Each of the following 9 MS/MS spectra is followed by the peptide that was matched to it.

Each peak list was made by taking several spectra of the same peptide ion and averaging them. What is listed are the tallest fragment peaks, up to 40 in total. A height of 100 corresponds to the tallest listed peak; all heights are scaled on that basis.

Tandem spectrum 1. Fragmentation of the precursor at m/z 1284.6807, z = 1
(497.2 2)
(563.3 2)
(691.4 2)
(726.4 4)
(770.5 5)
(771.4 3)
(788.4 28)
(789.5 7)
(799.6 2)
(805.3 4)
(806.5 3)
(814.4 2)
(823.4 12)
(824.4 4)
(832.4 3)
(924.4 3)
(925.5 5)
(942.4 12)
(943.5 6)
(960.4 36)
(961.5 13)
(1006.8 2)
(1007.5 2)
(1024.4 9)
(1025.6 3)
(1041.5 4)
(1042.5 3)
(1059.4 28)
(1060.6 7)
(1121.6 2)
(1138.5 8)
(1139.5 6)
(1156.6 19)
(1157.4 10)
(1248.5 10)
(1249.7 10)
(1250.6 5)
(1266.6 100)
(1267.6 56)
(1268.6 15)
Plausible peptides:
* KPVHPNDHVNK - 0.99
Assigned peaks:
mz,ion
726.4,y6
788.4,b7
789.5,b7 M+1
823.4,y7
824.4,y7 M+1
942.4,y8-18
943.5,y8-18 M+1
960.4,y8
961.5,y8 M+1
1024.4,b9
1025.6,b9 M+1
1059.4,y9
1060.6,y9 M+1
1138.5,b10 or y10-18
1156.6,y10
1157.4,y10 M+1
1266.6,prec-18

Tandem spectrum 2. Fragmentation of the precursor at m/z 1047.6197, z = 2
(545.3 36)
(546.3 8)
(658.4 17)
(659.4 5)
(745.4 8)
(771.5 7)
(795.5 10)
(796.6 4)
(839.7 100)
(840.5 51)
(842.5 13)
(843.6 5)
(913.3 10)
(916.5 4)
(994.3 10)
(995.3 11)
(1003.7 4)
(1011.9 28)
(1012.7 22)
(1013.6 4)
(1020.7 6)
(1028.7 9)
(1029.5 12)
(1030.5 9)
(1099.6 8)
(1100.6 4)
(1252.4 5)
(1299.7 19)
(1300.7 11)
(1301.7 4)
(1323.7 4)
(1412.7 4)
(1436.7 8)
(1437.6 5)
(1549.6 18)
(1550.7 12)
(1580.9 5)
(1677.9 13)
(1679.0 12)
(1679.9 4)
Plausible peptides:
* IGVFPPAISISGIALLPSSVR - 0.99
Assigned peaks:
mz,ion
545.3,y5
546.3,y5 M+1
658.4,y6
659.4,y6 M+1
771.5,y7
795.5,b8
796.6,b8 M+1
839.7,y17(2+)
842.5,y8
843.6,y8 M+1
913.3,y18(2+)
1099.6,y11
1100.6,y11 M+1
1299.7,y13
1300.7,y13 M+1
1323.7,b14
1412.7,y14
1436.7,b15
1437.6,b15 M+1
1580.9,y16
1677.9,y17
1679.0,y17 M+1

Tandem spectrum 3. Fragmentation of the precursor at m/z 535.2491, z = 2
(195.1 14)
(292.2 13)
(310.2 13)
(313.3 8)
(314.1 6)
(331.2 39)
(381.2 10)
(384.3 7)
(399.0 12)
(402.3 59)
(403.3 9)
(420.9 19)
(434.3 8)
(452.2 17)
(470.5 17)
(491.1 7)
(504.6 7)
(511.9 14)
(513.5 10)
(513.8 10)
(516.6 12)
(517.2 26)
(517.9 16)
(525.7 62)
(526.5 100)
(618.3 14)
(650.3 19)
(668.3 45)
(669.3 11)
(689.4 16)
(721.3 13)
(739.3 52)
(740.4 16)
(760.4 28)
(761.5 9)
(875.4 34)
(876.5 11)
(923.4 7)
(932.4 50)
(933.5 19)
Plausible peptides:
* HGDAASEAPSK - 0.99
Assigned peaks:
mz,ion
195.1,b2
292.2,b3-18
310.2,b3
331.2,y3
381.2,b4
384.3,y4-18
402.3,y4
403.3,y4 M+1
452.2,b5
526.5,prec-18(2+)
618.3,y6
650.3,b7-18
668.3,b7
669.3,b7 M+1
689.4,y7
721.3,b8-18
739.3,b8
740.4,b8 M+1
760.4,y8
761.5,y8 M+1
875.4,y9
876.5,y9 M+1
923.4,b10
932.4,y10
933.5,y10 M+1

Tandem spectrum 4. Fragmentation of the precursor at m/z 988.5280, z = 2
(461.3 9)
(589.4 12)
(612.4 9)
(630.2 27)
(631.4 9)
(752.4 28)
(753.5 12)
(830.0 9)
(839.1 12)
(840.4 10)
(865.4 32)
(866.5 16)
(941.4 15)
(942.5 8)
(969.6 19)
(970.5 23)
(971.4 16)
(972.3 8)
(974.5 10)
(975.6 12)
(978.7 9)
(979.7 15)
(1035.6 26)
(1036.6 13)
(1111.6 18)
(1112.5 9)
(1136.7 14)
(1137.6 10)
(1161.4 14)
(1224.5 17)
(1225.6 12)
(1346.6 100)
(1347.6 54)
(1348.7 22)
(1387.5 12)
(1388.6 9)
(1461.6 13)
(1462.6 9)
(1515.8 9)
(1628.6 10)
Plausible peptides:
* LWNTDPLTGILYQINSK - 0.99
Assigned peaks:
mz,ion
461.3,y4
589.4,y5
612.4,b5-18
630.2,b5
752.4,y6
753.5,y6 M+1
830.0,y15-18(2+)
839.1,y15(2+)
840.4,b7
865.4,y7
866.5,y7 M+1
941.4,b8
942.5,b8 M+1
978.7,y8
979.7,prec-18(2+)
1035.6,y9
1036.6,y9 M+1
1111.6,b10
1112.5,b10 M+1
1136.7,y10
1137.6,y10 M+1
1224.5,b11
1225.6,b11 M+1
1346.6,y12
1347.6,y12 M+1
1387.5,b12
1388.6,b12 M+1
1461.6,y13
1462.6,y13 M+1
1515.8,b13
1628.6,b14

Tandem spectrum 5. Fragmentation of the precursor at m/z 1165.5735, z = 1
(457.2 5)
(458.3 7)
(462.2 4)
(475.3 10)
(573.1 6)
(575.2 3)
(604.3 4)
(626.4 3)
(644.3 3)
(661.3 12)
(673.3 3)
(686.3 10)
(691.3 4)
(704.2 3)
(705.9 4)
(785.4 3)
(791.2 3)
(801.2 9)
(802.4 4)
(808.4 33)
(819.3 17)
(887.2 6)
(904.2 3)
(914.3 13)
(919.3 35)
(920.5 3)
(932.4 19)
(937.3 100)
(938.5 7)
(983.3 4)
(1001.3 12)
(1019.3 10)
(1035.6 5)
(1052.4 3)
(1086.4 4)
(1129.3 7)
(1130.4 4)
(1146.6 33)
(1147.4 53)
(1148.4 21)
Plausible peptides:
* LDEFGEQLSK - 0.99
Assigned peaks:
mz,ion
475.3,y4
604.3,y5
661.3,y6
801.2,b7-18
808.4,y7
819.3,b7
914.3,b8-18
932.4,b8
937.3,y8
1001.3,b9-18
1019.3,b9
1052.4,y9
1147.4,prec-18

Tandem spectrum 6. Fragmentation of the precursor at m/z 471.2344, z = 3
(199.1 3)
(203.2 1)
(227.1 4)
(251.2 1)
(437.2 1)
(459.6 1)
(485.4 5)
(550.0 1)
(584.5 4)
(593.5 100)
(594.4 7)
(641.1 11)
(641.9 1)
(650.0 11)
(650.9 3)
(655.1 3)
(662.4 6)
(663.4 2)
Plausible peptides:
* ILSEMRDQYEK - 0.90
Assigned peaks:
mz,ion
199.1,a2
227.1,b2
485.4,y7(2+)
584.5,y9-18(2+)
593.5,y9(2+)
641.1,y10-18(2+)
650.0,y10(2+)

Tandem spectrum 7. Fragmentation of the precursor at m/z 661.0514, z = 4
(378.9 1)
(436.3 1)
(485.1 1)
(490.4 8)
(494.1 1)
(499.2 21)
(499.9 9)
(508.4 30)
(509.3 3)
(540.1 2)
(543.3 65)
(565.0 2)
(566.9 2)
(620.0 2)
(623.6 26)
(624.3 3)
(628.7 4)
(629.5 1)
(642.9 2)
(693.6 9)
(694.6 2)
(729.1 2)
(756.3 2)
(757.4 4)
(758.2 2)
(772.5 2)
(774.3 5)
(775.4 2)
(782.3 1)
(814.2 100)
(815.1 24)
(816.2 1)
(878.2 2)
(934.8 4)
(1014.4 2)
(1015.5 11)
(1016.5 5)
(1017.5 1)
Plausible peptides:
* KFAM[+15.9949]EPEEFDSDALQEFVM[+15.9949]AFK - 0.90
Assigned peaks:
mz,ion
508.4,y8(2+)
757.4,b13(2+)
814.2,b14(2+)
1015.5,y8
1016.5,y8 M+1

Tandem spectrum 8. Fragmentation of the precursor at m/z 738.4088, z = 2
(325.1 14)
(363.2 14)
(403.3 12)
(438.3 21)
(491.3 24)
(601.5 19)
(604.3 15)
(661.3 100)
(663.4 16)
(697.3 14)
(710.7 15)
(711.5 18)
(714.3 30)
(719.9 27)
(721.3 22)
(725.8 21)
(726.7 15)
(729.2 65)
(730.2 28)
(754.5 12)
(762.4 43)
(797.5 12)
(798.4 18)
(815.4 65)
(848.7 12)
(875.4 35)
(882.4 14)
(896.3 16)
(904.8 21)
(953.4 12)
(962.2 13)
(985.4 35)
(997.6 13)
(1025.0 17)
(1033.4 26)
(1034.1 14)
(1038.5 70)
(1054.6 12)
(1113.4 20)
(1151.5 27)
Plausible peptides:
* NPLLYLTGIQTDK - 0.99
Assigned peaks:
mz,ion
325.1,b3
363.2,y3
438.3,b4
491.3,y4
601.5,b5
604.3,y5
661.3,y6
697.3,b6-17
714.3,b6
729.2,prec-18(2+)
762.4,y7
797.5,b7-18
798.4,b7-17
815.4,b7
875.4,y8
985.4,b9
1038.5,y9
1113.4,b10
1151.5,y10

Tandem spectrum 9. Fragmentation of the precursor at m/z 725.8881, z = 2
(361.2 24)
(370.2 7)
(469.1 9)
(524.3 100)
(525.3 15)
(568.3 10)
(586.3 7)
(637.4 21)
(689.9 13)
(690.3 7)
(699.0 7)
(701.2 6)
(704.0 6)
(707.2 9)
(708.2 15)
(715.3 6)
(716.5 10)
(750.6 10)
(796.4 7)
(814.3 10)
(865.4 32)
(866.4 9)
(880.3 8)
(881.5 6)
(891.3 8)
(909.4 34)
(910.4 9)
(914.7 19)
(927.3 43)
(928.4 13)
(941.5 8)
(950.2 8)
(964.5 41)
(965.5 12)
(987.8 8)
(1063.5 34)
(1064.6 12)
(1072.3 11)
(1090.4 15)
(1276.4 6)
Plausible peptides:
* GSGSVVVDLLYWR - 0.99
Assigned peaks:
mz,ion
361.2,y2
370.2,b5-18
469.1,b6-18
524.3,y3
525.3,y3 M+1
568.3,b7-18
586.3,b7
637.4,y4
701.2,b8
750.6,y5
796.4,b9-18
814.3,b9
865.4,y6
866.4,y6 M+1
909.4,b10-18
910.4,b10-18 M+1
927.3,b10
928.4,b10 M+1
964.5,y7
965.5,y7 M+1
1063.5,y8
1064.6,y8 M+1
1090.4,b11
1276.4,b12

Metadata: Species: Rattus norvegicus. For these spectra the fragmentation method was CID. Expect fragment mass errors of up to 0.5 m/z.